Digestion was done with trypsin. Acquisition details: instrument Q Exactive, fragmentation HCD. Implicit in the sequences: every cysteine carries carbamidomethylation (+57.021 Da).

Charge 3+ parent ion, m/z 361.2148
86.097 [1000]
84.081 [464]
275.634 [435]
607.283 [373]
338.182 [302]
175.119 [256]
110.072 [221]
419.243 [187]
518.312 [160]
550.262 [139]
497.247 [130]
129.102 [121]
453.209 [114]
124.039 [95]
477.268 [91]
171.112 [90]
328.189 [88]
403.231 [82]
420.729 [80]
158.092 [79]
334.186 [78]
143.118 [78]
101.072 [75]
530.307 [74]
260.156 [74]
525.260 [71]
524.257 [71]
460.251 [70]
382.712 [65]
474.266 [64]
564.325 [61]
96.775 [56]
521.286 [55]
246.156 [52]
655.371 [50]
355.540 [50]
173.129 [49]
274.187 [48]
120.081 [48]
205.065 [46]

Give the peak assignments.
- 86.097: immonium L/I
- 84.081: immonium K-NH3
- 175.119: y1
- 110.072: immonium H
- 419.243: y3
- 518.312: y4
- 477.268: y8²⁺
- 328.189: y5²⁺
- 420.729: y7²⁺
- 158.092: y1-NH3
- 564.325: b5
- 655.371: y5
- 355.540: p-NH3³⁺

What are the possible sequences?
KINAHVLMR - 0.99

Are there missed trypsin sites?
The sequence shows 1: after K1.

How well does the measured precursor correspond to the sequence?
m/z calculated: 361.2148. Resulting error: 0.0 ppm.

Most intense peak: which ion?
The identity of the m/z 86.097 peak is immonium L/I: the immonium ion of leucine or isoleucine.